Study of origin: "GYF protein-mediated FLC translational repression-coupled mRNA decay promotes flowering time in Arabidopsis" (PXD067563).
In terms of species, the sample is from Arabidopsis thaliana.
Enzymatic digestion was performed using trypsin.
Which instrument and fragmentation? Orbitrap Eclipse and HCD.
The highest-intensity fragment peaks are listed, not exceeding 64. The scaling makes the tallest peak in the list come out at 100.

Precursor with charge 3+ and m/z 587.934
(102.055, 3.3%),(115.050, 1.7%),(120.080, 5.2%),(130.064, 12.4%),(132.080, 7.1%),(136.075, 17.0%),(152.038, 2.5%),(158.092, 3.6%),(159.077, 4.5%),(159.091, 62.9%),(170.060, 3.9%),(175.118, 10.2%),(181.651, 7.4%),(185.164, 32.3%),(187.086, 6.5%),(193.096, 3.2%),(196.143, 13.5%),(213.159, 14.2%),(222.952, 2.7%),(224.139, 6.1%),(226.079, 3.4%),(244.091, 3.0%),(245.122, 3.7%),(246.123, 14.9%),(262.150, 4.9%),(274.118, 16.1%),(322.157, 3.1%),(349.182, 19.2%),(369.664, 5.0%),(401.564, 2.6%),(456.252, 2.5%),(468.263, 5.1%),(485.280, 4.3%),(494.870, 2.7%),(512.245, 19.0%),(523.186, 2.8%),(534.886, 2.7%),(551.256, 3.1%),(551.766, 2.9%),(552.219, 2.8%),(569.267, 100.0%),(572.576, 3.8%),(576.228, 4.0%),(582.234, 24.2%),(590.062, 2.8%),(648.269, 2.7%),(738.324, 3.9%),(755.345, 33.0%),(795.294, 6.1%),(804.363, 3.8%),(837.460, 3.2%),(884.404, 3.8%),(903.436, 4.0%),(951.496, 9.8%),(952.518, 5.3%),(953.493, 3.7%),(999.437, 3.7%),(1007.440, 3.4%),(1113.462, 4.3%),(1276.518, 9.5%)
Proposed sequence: LVSWYDNEWGYSSR
Assignment confidence: 99%
Modified residues: none; Formula: C81H108N20O25; Calculated monoisotopic mass: 1760.7794 Da; Bond coverage: 9 of 13; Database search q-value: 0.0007
Identified fragments: imm. E 102.055; imm. Y 136.075; y1-NH3+ 158.092; imm. W 159.091; y1+ 175.118; a2+ 185.164; b2+ 213.159; internal NE-H2O 226.079; internal NE 244.091; y2-NH3+ 245.122; internal SW-CO 246.123; y2+ 262.150; internal SW 274.118; y3+ 349.182; y6-NH3++ 369.664; b4-H2O+ 468.263; y4+ 512.245; y5-H2O+ 551.256; y5+ 569.267; y6-NH3+ 738.324; y6+ 755.345; b8+ 1007.440; y9+ 1113.462; y10+ 1276.518